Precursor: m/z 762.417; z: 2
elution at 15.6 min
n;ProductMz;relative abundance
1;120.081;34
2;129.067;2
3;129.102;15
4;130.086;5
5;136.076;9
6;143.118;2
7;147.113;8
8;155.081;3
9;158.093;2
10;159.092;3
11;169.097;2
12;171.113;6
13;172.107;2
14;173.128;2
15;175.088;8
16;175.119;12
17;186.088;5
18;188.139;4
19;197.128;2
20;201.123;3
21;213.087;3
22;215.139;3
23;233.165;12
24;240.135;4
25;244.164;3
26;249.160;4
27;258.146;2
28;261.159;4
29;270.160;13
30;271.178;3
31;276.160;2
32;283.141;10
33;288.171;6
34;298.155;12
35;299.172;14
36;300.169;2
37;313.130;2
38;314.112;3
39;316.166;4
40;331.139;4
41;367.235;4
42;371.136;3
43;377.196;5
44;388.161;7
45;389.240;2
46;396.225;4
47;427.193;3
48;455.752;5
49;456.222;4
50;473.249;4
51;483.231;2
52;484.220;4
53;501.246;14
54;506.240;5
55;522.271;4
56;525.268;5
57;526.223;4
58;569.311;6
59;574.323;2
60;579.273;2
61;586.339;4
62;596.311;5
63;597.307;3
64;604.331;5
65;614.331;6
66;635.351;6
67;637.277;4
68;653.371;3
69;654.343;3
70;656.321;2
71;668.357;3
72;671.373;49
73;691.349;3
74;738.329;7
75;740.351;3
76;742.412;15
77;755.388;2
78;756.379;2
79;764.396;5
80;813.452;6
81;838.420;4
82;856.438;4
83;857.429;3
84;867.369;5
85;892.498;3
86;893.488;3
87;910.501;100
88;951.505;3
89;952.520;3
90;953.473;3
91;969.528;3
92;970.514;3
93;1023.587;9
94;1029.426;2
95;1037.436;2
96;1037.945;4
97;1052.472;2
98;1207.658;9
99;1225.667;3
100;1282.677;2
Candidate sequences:
* LGQW(ox)LPAAPGQLEK - strong
Modified residues: oxidation on W4 | Formula: C70H110N18O20 | Explained intensity: 58% | Bond coverage: 10 of 13 | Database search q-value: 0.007 | Order not fixed by the main ion series: L1-G2, G10-Q11, L12-E13
Ions assigned: y1+ = 147.113 | y3+ = 389.240 | y5+ = 574.323 | y6+ = 671.373 | y7+ = 742.412 | y8+ = 813.452 | y9+ = 910.501 | y9++ = 455.752 | y10+ = 1023.587 | y11+ = 1225.667 | b2+ = 171.113 | b3+ = 299.172 | b4+ = 501.246 | b5+ = 614.331 | y1-H2O+ = 129.102 | y1-NH3+ = 130.086 | y2-H2O+ = 258.146 | y6-NH3+ = 654.343 | y9-H2O+ = 892.498 | y11-H2O+ = 1207.658 | y11-H2O++ = 604.331 | y12-H2O++ = 668.357 | b4-H2O+ = 483.231 | b4-NH3+ = 484.220 | b5-NH3+ = 597.307 | a2+ = 143.118 | a3+ = 271.178 | a4+ = 473.249 | a5+ = 586.339 | internal PG = 155.081 | internal GQ-CO = 158.093 | internal PA = 169.097 | internal GQ = 186.088 | internal PAA = 240.135 | internal PGQ = 283.141 | internal W(ox)L-CO = 288.171 | internal W(ox)L = 316.166 | internal QW(ox) = 331.139 | internal GQW(ox) = 388.161 | internal PGQL = 396.225 | internal PAAPGQ = 522.271 | internal PGQLE = 525.268 | imm W = 159.092

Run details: The sample: strain: H9c2. Enzyme: trypsin. Ion dissociation was performed by HCD.